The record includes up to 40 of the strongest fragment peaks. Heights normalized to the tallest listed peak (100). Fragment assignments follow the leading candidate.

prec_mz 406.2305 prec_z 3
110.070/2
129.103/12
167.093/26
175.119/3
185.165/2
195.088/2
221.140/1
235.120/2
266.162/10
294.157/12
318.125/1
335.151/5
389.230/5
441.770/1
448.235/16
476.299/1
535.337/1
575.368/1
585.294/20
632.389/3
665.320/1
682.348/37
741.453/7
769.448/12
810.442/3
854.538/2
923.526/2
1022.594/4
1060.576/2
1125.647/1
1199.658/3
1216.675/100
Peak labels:
110.07: imm H
167.09: a1
175.12: y1
195.09: b1
235.12: internal-PH
266.16: a2
294.16: b2
318.13: y2-NH3
335.15: y2
389.23: b3-H2O
441.77: b7++
448.24: y3
476.30: internal-IKPH
535.34: b4
585.29: y4
632.39: b5
665.32: y5-NH3
682.35: y5
741.45: a6
769.45: b6
810.44: y6
923.53: y7
1022.59: y8
1216.68: parent
Leading candidate: (+57.02)-HVIKPHIC(+57.02)R - medium; H(+57.02)VIKPHIC(+57.02)R - very low
Localization is not certain.

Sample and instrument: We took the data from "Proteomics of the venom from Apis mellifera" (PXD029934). The sample was obtained from Apis mellifera. Sample details: material: crude venom. enzyme=trypsin. Tandem mass spectra were obtained on Q Exactive HF-X.